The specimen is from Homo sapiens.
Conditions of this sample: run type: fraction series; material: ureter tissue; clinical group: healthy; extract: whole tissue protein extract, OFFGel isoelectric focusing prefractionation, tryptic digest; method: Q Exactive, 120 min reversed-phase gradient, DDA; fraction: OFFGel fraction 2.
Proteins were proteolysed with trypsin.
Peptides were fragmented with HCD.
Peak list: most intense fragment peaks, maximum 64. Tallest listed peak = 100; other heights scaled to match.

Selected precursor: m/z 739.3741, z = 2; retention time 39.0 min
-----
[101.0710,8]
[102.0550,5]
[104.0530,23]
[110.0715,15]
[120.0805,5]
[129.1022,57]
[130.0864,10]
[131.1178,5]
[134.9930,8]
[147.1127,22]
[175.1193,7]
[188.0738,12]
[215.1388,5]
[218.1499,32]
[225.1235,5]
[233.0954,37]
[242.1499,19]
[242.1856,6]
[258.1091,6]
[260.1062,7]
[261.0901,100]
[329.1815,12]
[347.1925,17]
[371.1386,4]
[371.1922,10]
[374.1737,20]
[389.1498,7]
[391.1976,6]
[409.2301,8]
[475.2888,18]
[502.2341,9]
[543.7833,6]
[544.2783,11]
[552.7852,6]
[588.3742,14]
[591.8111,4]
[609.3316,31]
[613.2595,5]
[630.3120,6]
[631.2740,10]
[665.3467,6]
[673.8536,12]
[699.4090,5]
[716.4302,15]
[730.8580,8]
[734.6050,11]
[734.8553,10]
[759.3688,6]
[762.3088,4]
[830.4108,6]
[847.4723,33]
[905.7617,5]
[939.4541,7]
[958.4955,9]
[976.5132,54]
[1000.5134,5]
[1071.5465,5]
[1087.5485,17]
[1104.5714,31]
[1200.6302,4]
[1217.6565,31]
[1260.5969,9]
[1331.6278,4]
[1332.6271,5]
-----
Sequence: MEIQEMQLKEAK, probability 0.50 or MELQEMQLKEAK, probability 0.50
Neutral mass: 1476.734 Da
Fragment matches (top candidate): 261.0901 b2; 129.1022 y1-H2O; 976.5132 y8; 233.0954 a2; 847.4723 y7; 218.1499 y2; 609.3316 y10^2+; 1104.5714 y9; 1217.6565 y10; 104.0530 Imm-M; 147.1127 y1; 374.1737 b3; 242.1499 IQ internal; 475.2888 y4; 1087.5485 y9-NH3; 347.1925 y3; 716.4302 y6; 588.3742 y5; 329.1815 y3-H2O; 673.8536 y11^2+; 544.2783 y9-NH3^2+; 371.1922 EIQ internal; 130.0864 y1-NH3; 631.2740 b5; 502.2341 b4; 958.4955 y8-H2O; 1260.5969 b10; 101.0710 Imm-Q; 730.8580 parent-NH3^2+; 389.1498 QEM internal; 260.1062 MQ internal; 242.1856 LK internal; 543.7833 y9-H2O^2+; 258.1091 QE internal; 552.7852 y9^2+; 613.2595 b5-H2O; 699.4090 y6-NH3; 102.0550 Imm-E; 1332.6271 b11 iso1; 762.3088 b6; 1331.6278 b11; 1200.6302 y10-NH3; 371.1386 QEM-H2O internal